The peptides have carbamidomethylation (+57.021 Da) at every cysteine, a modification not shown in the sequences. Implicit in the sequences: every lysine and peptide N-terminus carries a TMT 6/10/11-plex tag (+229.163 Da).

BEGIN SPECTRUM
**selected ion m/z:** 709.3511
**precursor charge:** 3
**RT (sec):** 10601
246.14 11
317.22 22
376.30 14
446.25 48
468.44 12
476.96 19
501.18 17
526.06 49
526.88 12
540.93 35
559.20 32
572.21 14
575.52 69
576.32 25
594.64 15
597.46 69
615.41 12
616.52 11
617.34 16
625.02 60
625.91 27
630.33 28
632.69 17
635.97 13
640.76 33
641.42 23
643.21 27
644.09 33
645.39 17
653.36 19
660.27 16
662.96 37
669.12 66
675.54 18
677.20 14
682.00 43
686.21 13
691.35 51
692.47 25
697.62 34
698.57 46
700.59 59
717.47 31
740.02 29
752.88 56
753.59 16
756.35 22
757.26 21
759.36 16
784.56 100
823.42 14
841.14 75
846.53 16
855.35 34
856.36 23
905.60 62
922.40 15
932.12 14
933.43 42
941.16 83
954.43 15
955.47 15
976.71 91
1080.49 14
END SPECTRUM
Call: VSDEYEQLSSEALEAAR
Confidence: 90%
Calculated monoisotopic mass: 2125.0378 Da | Matched intensity: 41% | Backbone bonds with an ion: 12 of 16 | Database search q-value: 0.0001 | Observed mass: 2125.031 Da | Peptide ends: one end was not made by the enzyme
Fragment matches:
  246.14 y2
  317.22 y3
  446.25 y4
  559.20 y5
  630.33 y6
  759.36 y7
  846.53 y8
  933.43 y9
  660.27 b4
  823.42 b5
  1080.49 b7
  597.46 b8++
  640.76 b9++
  784.56 b12++
  841.14 b13++
  905.60 b14++
  941.16 b15++
  976.71 b16++
  675.54 b10-H2O++
  740.02 b11-H2O++
  932.12 b15-H2O++

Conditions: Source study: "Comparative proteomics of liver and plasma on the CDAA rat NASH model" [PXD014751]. The sample was obtained from Rattus norvegicus. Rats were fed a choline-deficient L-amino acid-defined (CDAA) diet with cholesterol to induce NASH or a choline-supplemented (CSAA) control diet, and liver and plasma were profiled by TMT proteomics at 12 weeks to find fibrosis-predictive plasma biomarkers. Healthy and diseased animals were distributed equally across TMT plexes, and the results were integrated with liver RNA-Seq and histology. Experimental condition: strain: Han Wistar (RjHan:WI); time: 12 weeks on diet; diet: CDAA and CSAA animals mixed in one TMT plex. Digest: trypsin. Instrument: Orbitrap Fusion Lumos, CID. Fragments were measured at unit resolution, so match them within 0.5 m/z.